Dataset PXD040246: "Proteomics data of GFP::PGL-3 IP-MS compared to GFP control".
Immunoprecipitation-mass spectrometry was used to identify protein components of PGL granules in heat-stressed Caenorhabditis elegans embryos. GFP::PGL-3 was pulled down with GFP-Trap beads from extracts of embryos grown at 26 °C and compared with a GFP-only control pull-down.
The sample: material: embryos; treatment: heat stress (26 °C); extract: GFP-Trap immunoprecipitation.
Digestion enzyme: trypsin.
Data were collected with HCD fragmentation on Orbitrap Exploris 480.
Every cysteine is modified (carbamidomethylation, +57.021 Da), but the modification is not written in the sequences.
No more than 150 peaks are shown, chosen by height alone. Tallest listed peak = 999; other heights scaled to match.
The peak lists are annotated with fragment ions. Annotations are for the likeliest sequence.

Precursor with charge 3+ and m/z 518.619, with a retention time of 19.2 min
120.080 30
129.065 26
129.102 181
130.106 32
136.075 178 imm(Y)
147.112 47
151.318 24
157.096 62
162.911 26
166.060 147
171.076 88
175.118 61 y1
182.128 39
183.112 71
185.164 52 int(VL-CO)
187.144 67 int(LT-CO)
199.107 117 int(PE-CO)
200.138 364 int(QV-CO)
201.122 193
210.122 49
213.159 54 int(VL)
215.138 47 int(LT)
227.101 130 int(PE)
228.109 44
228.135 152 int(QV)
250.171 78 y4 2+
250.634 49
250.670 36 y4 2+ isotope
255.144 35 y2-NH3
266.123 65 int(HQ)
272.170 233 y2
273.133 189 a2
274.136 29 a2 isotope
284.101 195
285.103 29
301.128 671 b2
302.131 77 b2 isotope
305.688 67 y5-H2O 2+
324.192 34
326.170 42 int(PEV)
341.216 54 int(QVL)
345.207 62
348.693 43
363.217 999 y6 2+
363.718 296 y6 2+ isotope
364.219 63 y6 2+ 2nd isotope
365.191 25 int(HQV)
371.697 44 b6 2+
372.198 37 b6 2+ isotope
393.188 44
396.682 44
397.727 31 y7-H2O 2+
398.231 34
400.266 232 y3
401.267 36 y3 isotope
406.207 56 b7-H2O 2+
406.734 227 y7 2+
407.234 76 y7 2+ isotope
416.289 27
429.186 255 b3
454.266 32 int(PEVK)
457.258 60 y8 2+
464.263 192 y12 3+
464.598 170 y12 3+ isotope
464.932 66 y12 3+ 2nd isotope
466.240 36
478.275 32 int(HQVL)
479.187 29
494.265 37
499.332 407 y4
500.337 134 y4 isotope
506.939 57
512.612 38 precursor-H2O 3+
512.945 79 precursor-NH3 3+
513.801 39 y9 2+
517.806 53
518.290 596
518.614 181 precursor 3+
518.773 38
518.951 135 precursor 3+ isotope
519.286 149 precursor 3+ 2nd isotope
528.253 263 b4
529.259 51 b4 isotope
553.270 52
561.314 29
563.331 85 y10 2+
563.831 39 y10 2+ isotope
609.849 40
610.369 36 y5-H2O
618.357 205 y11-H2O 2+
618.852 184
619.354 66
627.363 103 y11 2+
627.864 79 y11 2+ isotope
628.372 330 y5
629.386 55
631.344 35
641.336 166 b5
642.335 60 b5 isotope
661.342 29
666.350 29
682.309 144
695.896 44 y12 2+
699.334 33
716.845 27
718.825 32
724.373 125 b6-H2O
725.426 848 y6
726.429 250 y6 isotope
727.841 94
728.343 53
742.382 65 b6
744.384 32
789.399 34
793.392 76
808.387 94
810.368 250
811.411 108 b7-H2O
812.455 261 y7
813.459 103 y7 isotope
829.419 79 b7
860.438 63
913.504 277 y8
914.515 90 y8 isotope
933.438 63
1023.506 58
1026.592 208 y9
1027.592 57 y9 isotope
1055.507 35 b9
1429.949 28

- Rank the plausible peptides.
  1) YHQVLTSPEVKPR (confidence 0.99)